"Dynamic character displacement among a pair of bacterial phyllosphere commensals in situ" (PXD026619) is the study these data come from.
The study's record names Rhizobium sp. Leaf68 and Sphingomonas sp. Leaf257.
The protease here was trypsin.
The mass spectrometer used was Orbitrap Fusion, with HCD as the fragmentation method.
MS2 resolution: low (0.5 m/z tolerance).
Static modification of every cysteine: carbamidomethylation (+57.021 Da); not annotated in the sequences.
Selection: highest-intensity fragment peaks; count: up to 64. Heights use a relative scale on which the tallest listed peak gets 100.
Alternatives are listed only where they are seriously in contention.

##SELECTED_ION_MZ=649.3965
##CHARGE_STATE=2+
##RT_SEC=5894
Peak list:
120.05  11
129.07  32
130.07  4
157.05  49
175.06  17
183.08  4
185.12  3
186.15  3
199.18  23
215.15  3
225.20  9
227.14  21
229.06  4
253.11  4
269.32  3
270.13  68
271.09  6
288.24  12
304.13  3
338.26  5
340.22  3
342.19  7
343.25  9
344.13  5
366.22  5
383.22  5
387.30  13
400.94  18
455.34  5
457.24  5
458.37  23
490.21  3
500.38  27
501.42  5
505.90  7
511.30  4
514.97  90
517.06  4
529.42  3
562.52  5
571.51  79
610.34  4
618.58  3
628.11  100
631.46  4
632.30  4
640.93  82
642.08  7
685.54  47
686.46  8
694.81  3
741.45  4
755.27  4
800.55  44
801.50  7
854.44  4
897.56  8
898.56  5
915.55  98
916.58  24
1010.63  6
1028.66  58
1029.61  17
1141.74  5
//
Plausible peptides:
1. (carb)-LLLDDGKLVLR (confidence 0.80)
Fragment matches:
175.06 → y1
288.24 → y2
387.30 → y3
500.38 → y4
685.54 → y6
343.25 → y6^2
800.55 → y7
400.94 → y7^2
915.55 → y8
458.37 → y8^2
1028.66 → y9
514.97 → y9^2
1141.74 → y10
571.51 → y10^2
157.05 → b1
270.13 → b2
383.22 → b3
897.56 → y8-H2O
129.07 → a1
501.42 → y4 13C
686.46 → y6 13C
801.50 → y7 13C
916.58 → y8 13C
1029.61 → y9 13C